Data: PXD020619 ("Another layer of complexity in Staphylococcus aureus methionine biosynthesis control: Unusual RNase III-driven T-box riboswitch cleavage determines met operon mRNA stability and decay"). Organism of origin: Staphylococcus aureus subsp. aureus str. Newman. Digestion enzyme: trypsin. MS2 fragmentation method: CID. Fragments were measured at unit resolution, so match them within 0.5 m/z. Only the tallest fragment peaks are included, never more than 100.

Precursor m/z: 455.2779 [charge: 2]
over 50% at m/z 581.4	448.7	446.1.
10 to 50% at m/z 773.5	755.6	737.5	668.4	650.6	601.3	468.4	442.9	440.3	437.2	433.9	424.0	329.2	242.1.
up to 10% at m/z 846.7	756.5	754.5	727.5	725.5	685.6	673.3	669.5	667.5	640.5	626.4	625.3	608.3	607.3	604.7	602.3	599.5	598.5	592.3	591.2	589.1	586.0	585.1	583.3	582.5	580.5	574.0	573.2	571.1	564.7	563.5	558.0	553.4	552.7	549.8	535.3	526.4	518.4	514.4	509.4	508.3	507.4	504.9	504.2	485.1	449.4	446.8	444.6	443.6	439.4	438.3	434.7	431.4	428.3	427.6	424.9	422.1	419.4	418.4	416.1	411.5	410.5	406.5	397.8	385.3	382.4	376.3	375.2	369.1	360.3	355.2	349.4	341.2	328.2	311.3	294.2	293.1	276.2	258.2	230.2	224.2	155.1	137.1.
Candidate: R[Label:13C(6)15N(4)]STILSSK[Label:13C(6)15N(2)]
ID confidence: very high
Modified residues: a heavy SILAC label on R1 and a heavy SILAC label on K8; Elemental formula: C25[13C]12H70N6[15N]6O13; Precursor mass error: +0.3 ppm; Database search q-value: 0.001; Protein match: Riboflavin synthase (ribB, A0A0H3KH68); Protein positions: 165-172
Annotation: y1-H2O 137.1, y1 155.1, y2-H2O 224.2, y2 242.1, y3 329.2, b3 355.2, a4 440.3, prec-H2O²⁺ 446.1, b4 468.4, a5 553.4, b5-H2O 563.5, b5 581.4, b5 isotope 582.5, b6 668.4, b6 isotope 669.5, y7-H2O 725.5, b7-H2O 737.5, b7 755.6, b7 isotope 756.5